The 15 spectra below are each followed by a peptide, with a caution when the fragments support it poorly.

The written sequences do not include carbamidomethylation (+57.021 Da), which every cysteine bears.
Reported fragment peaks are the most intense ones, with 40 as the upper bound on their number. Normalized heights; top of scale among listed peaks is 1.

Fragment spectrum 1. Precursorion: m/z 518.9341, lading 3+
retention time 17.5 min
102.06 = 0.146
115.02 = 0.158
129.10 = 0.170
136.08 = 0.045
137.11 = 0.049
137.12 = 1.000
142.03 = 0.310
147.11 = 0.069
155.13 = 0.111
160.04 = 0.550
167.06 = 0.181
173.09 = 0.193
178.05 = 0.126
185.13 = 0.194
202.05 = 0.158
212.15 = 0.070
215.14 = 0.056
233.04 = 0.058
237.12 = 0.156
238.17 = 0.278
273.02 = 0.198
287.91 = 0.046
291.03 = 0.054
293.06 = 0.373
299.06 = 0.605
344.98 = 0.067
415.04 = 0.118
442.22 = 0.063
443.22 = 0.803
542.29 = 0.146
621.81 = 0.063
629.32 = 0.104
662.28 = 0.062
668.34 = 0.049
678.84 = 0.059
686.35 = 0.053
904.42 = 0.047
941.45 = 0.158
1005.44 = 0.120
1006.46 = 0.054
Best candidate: K[Label:13C(6)15N(2)]VQTESSTGSVGSNR[Label:13C(6)15N(4)] (0.90)
Precursor error: +2.6 ppm | Order taken from the database: K1-T8, G12-N14
Fragment ions: 102.06 (immonium E) | 185.13 (y1) | 443.22 (y4) | 542.29 (y5) | 629.32 (y6) | 668.34 (y7-H2O) | 686.35 (y7)

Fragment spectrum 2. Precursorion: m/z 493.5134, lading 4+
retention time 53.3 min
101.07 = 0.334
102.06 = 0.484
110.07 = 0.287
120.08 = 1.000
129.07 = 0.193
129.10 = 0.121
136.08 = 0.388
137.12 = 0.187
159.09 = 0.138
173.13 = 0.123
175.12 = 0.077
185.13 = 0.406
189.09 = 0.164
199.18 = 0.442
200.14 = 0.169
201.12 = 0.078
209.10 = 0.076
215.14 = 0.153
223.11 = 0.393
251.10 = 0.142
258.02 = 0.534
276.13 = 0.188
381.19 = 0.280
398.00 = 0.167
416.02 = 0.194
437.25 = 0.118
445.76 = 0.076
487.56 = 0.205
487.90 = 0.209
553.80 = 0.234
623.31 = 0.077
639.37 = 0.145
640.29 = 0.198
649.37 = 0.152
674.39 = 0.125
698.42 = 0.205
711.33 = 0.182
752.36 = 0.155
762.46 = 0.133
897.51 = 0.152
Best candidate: HATALEELSEQLEQAK[Label:13C(6)15N(2)]R[Label:13C(6)15N(4)] (0.99)
Precursor error: +2.9 ppm | Order taken from the database: H1-A2, T3-A4, L5-E6, S9-E10, E13-K16
Fragment ions: 101.07 (immonium Q) | 102.06 (immonium E) | 110.07 (immonium H) | 185.13 (y1) | 209.10 (b2) | 381.19 (b4) | 437.25 (y7-NH3^2+) | 445.76 (y7^2+) | 553.80 (y9^2+) | 623.31 (b6) | 649.37 (y5) | 752.36 (b7) | 762.46 (y6)

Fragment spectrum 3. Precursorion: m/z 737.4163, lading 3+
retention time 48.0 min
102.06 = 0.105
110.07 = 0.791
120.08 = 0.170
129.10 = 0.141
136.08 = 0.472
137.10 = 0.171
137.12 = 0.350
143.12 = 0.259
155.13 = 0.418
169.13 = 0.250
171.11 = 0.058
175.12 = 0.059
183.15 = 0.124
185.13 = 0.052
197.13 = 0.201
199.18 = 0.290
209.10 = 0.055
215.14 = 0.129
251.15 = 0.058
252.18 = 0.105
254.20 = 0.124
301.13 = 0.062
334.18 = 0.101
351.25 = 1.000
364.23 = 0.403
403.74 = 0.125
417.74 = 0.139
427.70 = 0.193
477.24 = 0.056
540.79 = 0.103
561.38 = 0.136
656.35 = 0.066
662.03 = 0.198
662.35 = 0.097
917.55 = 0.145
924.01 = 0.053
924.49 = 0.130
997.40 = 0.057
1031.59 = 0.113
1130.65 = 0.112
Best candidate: LLHYLGHVM[Oxidation]VNGPTTPIPVK[Label:13C(6)15N(2)] (0.90)
Precursor error: +4.4 ppm | Order taken from the database: L1-H3, Y4-H7, V8-M9, G12-T15, P16-I17
Fragment ions: 110.07 (immonium H) | 136.08 (immonium Y) | 137.12 (y1-H2O) | 143.12 (LG-CO internal) | 155.13 (y1) | 169.13 (PV-CO internal) | 171.11 (LG internal) | 197.13 (PV internal) | 199.18 (a2) | 251.15 (LH internal) | 254.20 (y2) | 301.13 (HY internal) | 334.18 (YLG internal) | 351.25 (y3) | 364.23 (b3) | 417.74 (b7^2+) | 540.79 (b9^2+) | 561.38 (y5) | 917.55 (y9) | 924.01 (y17^2+) | 1031.59 (y10)

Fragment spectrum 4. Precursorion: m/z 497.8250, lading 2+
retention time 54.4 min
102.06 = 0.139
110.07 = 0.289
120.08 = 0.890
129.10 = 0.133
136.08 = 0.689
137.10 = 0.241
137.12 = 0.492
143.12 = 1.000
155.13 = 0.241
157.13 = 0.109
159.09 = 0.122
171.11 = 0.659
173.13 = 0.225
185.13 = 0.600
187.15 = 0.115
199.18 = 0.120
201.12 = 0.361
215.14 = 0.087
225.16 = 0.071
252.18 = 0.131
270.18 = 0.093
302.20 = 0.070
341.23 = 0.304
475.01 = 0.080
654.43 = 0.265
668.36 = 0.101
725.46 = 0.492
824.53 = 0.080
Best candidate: GLVASLISVK[Label:13C(6)15N(2)] (0.75) / anything else (0.25)
Fragment ions: 137.12 (y1-H2O) | 143.12 (a2) | 155.13 (y1) | 171.11 (b2) | 270.18 (b3) | 341.23 (y3) | 725.46 (y7) | 824.53 (y8)

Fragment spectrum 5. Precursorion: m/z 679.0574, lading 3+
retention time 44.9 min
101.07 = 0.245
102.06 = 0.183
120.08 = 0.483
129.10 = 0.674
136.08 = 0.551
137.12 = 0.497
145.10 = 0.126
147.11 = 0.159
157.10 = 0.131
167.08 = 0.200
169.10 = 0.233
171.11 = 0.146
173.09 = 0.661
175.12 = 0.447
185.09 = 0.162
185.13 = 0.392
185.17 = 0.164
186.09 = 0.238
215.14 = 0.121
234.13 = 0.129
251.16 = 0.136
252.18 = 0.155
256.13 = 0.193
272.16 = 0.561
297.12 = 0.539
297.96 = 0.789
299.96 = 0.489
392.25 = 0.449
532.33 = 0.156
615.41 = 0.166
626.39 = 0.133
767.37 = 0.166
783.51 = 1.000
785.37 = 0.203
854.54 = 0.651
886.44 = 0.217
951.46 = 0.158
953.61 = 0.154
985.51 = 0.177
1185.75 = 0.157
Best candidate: QGQETAVAPSLVAPALNK[Label:13C(6)15N(2)]PK[Label:13C(6)15N(2)] (0.90)
Precursor error: +2.9 ppm | Order taken from the database: Q1-G2, Q3-A8, P9-L11, P14-A15, L16-K18, P19-K20
Fragment ions: 101.07 (a1) | 102.06 (immonium E) | 137.12 (y1-H2O) | 186.09 (b2) | 252.18 (y2) | 256.13 (APS internal) | 272.16 (TAV internal) | 297.12 (b3-NH3) | 392.25 (y7^2+) | 532.33 (PALNK[Label:13C(6)15N(2)] internal) | 615.41 (y5) | 767.37 (b8-H2O) | 783.51 (y7) | 785.37 (b8) | 854.54 (y8) | 951.46 (b10-H2O) | 953.61 (y9)

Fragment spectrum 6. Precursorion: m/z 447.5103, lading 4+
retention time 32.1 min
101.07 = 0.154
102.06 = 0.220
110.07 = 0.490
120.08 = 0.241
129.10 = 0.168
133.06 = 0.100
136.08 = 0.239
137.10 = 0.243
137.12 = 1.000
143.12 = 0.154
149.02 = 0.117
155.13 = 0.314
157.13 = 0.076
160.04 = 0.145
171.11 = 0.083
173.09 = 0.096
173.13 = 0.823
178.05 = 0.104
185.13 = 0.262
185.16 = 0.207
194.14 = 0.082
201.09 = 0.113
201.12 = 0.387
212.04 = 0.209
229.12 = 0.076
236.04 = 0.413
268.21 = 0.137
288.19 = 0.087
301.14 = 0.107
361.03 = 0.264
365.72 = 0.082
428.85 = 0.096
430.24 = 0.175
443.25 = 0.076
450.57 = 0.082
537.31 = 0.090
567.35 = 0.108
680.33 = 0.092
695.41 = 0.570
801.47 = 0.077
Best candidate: K[Label:13C(6)15N(2)]AEVEGK[Label:13C(6)15N(2)]DLPEHAVLK[Label:13C(6)15N(2)] (0.45) / anything else (0.55)
Fragment ions: 102.06 (immonium E) | 110.07 (immonium H) | 137.12 (y1-H2O) | 155.13 (y1) | 268.21 (y2) | 288.19 (y5^2+) | 443.25 (p-NH3^4+) | 450.57 (b12^3+) | 801.47 (y7)

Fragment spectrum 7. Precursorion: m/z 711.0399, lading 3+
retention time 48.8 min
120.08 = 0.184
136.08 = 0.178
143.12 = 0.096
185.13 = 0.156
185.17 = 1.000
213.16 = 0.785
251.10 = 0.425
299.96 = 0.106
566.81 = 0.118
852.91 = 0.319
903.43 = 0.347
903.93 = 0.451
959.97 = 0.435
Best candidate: IVITGDGDIDHDQALAQAIR[Label:13C(6)15N(4)] (0.90)
Precursor error: +1.6 ppm | Order taken from the database: I1-V2, G5-D10, H11-I19
Fragment ions: 185.13 (y1) | 185.17 (a2) | 213.16 (b2) | 566.81 (y10^2+) | 852.91 (y16^2+) | 903.43 (y17^2+) | 903.93 (y17^2+ isotope) | 959.97 (y18^2+)

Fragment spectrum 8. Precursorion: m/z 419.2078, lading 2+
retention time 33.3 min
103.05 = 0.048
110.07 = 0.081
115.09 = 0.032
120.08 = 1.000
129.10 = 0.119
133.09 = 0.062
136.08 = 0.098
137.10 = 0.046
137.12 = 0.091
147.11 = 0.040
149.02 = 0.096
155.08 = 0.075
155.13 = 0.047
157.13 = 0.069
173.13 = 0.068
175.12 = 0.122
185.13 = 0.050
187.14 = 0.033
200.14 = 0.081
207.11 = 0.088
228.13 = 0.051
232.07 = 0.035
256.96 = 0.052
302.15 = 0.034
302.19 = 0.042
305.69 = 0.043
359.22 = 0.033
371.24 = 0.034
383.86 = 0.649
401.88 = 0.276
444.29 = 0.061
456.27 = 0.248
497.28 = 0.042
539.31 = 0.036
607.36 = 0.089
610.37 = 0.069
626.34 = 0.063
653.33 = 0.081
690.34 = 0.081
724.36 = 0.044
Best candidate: FSM[Oxidation]PGFK[Label:13C(6)15N(2)] (0.95)
Precursor error: +3.4 ppm | Order taken from the database: none
Fragment ions: 120.08 (immonium F) | 137.12 (y1-H2O) | 155.13 (y1) | 207.11 (a2) | 302.15 (y5^2+) | 302.19 (y2) | 359.22 (y3) | 456.27 (y4) | 539.31 (y5-CH4SO) | 626.34 (y6-CH4SO) | 690.34 (y6)

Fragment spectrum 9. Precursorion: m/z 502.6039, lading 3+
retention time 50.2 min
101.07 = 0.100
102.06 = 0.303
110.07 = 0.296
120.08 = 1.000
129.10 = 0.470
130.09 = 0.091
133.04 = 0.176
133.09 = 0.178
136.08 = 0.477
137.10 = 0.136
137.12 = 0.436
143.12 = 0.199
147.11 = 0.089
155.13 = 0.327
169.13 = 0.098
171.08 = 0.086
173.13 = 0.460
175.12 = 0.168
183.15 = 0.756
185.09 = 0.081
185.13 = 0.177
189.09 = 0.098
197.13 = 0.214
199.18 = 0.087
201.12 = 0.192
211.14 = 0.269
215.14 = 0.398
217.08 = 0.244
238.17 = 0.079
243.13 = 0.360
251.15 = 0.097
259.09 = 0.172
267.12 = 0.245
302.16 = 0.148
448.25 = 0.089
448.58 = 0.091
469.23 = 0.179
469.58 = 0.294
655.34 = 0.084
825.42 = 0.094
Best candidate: VPLEELCLHIM[Oxidation]K[Label:13C(6)15N(2)] (0.50) / anything else (0.50)
Fragment ions: 102.06 (immonium E) | 110.07 (immonium H) | 133.04 (immonium C(cam)) | 137.12 (y1-H2O) | 155.13 (y1) | 169.13 (a2) | 197.13 (b2) | 238.17 (y2-CH4SO) | 302.16 (y2) | 469.58 (y11^3+) | 655.34 (y10^2+) | 825.42 (y6)

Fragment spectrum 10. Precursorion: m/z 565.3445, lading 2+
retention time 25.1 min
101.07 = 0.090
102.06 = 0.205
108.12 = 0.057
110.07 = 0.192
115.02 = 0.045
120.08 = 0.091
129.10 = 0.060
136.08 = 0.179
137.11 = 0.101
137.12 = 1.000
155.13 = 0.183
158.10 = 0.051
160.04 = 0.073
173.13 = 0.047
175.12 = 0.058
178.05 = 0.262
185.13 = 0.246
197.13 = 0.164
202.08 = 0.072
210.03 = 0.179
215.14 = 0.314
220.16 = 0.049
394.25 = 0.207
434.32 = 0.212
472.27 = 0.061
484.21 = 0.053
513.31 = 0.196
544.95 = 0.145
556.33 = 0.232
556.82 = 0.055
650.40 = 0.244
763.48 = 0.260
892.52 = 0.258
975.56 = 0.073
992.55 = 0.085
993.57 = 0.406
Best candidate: K[Label:13C(6)15N(2)]TEITDK[Label:13C(6)15N(2)]LR[Label:13C(6)15N(4)] (0.99)
Precursor error: +2.8 ppm | Order taken from the database: T5-D6, K7-L8
Fragment ions: 102.06 (immonium E) | 185.13 (y1) | 220.16 (b2-H2O) | 434.32 (y3) | 556.33 (p-H2O^2+) | 556.82 (p-NH3^2+) | 650.40 (y5) | 763.48 (y6) | 892.52 (y7) | 975.56 (y8-H2O) | 993.57 (y8)

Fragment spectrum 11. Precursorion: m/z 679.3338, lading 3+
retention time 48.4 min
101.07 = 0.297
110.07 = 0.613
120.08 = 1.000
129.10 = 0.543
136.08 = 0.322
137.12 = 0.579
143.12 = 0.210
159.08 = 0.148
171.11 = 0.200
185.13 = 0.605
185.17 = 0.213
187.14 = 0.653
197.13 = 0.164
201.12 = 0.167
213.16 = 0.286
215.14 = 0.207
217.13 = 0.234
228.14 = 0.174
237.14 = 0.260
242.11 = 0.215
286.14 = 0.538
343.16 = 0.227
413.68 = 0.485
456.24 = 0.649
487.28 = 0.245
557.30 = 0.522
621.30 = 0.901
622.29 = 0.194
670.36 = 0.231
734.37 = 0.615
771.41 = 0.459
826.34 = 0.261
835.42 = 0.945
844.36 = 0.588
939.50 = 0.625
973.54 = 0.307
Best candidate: VHYENNSPFLTITSM[Oxidation]TR[Label:13C(6)15N(4)] (0.90)
Precursor error: +4.3 ppm | Order taken from the database: V1-H2, Y3-S7, P8-L10, T13-T16
Fragment ions: 110.07 (immonium H) | 120.08 (immonium F) | 136.08 (immonium Y) | 185.13 (y1) | 187.14 (LT-CO internal) | 197.13 (LT-H2O internal) | 215.14 (LT internal) | 237.14 (b2) | 413.68 (b7-H2O^2+) | 456.24 (y4-CH4SO) | 557.30 (y5-CH4SO) | 621.30 (y5) | 734.37 (y6) | 826.34 (b7-H2O) | 835.42 (y7) | 844.36 (b7)

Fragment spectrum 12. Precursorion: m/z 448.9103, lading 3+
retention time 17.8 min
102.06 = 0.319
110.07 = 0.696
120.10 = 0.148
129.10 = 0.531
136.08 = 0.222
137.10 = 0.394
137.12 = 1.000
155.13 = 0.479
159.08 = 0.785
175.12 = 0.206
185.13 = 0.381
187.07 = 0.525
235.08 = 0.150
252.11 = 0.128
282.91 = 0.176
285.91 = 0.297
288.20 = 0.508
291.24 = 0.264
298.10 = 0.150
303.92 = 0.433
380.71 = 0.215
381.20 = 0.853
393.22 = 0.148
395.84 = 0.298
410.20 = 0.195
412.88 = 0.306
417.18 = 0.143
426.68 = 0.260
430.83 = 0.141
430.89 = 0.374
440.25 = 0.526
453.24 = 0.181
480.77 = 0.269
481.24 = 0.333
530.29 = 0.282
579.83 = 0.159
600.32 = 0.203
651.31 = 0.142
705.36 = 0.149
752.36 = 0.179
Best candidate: DAVVGR[Label:13C(6)15N(4)]PSM[Oxidation]DK[Label:13C(6)15N(2)]K[Label:13C(6)15N(2)] (0.75) / anything else (0.25)
Fragment ions: 137.12 (y1-H2O) | 155.13 (y1) | 159.08 (a2) | 187.07 (b2) | 291.24 (y2) | 480.77 (y8^2+) | 530.29 (y9^2+) | 579.83 (y10^2+)

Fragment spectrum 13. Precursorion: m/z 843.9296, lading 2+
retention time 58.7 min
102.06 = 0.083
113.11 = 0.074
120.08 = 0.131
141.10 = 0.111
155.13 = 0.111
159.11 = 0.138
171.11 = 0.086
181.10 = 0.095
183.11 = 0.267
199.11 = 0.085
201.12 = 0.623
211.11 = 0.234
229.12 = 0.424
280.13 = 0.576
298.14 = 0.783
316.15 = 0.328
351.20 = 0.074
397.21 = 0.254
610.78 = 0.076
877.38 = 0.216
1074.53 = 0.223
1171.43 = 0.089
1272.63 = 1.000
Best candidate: EVSVPTFSWEEIQK[Label:13C(6)15N(2)] (0.90)
Precursor error: +3.2 ppm | Order taken from the database: E1-V2, P5-T6, F7-Q13
Fragment ions: 102.06 (a1) | 120.08 (immonium F) | 155.13 (y1) | 171.11 (PT-CO internal) | 181.10 (PT-H2O internal) | 199.11 (PT internal) | 201.12 (a2) | 211.11 (b2-H2O) | 229.12 (b2) | 298.14 (b3-H2O) | 316.15 (b3) | 397.21 (b4-H2O) | 1074.53 (y8) | 1272.63 (y10)

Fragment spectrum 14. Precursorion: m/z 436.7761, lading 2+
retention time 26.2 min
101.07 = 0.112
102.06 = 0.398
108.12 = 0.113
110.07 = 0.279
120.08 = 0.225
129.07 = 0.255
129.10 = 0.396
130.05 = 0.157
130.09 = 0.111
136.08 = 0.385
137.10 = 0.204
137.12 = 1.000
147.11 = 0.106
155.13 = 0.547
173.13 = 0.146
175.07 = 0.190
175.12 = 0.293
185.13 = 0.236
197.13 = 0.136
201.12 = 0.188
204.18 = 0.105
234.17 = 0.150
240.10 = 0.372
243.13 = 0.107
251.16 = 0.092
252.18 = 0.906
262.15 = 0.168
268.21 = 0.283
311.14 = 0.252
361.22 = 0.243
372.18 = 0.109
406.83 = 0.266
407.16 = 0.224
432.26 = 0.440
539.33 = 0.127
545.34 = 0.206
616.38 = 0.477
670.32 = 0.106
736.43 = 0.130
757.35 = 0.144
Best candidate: K[Label:13C(6)15N(2)]LEEIPK[Label:13C(6)15N(2)] (0.98)
Precursor error: +3.1 ppm | Order taken from the database: L2-I5
Fragment ions: 102.06 (immonium E) | 137.12 (y1-H2O) | 155.13 (y1) | 234.17 (y2-H2O) | 252.18 (y2) | 736.43 (y6)

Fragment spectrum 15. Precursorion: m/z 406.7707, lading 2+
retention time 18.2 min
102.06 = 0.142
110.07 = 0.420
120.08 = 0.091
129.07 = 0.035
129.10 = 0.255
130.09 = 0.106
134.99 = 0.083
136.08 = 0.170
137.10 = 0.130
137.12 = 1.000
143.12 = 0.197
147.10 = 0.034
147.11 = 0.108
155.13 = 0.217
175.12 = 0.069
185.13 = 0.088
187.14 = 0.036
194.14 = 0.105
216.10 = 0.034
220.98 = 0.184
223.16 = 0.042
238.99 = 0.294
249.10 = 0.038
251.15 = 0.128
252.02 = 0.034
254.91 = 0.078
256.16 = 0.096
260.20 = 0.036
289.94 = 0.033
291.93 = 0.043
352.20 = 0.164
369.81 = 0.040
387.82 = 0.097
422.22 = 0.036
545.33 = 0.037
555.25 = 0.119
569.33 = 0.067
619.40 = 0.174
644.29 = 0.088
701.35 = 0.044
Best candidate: no peptide assigned

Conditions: The sample: organism: Homo sapiens; hepatitis C virus; strain: Huh7.5; material: cell lysate streptavidin pull-down; extract: biotinylated proteins, streptavidin enrichment, in-gel trypsin digest. Protease: trypsin. Fragmentation by HCD; spectra measured on Q Exactive.